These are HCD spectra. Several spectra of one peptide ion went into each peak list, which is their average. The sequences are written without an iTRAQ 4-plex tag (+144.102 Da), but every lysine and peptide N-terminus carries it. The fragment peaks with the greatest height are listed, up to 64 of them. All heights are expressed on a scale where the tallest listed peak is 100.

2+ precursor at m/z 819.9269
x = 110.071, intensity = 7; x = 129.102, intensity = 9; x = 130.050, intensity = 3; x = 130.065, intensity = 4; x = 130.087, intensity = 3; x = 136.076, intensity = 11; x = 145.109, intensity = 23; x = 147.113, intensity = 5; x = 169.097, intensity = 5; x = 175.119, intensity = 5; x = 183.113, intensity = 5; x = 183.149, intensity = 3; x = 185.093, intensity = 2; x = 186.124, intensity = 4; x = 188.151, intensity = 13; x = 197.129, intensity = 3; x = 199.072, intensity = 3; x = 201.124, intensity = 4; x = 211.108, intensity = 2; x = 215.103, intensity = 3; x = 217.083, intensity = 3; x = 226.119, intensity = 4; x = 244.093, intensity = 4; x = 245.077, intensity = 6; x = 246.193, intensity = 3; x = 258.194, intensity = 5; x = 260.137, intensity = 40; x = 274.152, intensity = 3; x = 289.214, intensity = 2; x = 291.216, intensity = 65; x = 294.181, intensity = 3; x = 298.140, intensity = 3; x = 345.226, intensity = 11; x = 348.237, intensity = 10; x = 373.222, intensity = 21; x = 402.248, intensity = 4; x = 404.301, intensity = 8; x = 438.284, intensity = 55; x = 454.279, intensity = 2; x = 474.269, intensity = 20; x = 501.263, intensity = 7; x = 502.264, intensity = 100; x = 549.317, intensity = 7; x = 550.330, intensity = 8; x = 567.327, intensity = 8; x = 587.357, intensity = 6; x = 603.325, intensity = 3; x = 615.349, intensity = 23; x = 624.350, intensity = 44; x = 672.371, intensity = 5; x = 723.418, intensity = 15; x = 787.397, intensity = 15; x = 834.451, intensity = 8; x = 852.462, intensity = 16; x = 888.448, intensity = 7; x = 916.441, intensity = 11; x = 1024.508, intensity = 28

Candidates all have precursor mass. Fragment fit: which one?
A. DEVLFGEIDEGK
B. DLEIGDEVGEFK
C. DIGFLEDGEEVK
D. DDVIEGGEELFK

The answer is B. The counts of b and y ions that match are 4 for A, 14 for B, 3 for C and 3 for D.

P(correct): 0.99
Ions assigned: 145.109 = tag ion; 217.083 = internal-DE-CO; 245.077 = internal-DE; 260.137 = b1; 291.216 = y1; 345.226 = a2; 373.222 = b2; 438.284 = y2; 474.269 = a3; 502.264 = b3; 549.317 = y3-H2O; 567.327 = y3; 587.357 = a4; 615.349 = b4; 624.350 = y4; 672.371 = b5; 723.418 = y5; 787.397 = b6; 834.451 = y6-H2O; 852.462 = y6; 888.448 = a7; 916.441 = b7; 1024.508 = y8